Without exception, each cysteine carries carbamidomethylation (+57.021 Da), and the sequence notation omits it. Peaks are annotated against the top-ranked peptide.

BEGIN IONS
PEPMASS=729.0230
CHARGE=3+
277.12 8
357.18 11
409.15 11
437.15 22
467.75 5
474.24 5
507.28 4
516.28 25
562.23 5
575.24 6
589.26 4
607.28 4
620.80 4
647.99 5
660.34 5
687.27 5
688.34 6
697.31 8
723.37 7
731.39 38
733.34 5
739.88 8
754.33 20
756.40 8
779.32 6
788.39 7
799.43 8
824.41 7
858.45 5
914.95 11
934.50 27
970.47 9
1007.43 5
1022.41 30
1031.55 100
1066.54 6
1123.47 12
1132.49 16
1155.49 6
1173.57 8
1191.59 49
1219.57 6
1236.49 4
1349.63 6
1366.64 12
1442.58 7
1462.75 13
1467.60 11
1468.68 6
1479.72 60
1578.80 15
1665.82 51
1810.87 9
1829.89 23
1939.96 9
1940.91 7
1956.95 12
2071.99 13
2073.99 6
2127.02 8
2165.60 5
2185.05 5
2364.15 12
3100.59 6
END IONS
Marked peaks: y6 756.40, y12 1366.64, y13 1479.72, y14 1578.80, y15 1665.82, y16^2+ 914.95, y17 1956.95, y18 2071.99, b3 357.18, b5 607.28, y11-H2O 1219.57, y12-NH3 1349.63, y15-H2O^2+ 824.41, y16-H2O 1810.87, y17-NH3^2+ 970.47, b5-H2O 589.26, b6-H2O 688.34, prec 2185.05
Proposed sequence: LDQYSVLEGDAHTHETTLR
Confidence: 0.90
Monoisotopic mass: 2184.0447 Da | Mass error: +1.1 ppm | Matched intensity: 29% | Cleavages seen: 8 of 18 | Organism: Homo sapiens

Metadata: Origin (species): Homo sapiens. The proteins had been digested by trypsin. The measurements were made on timsTOF Pro. Charge deconvolution was applied to those fragments whose charge was readable.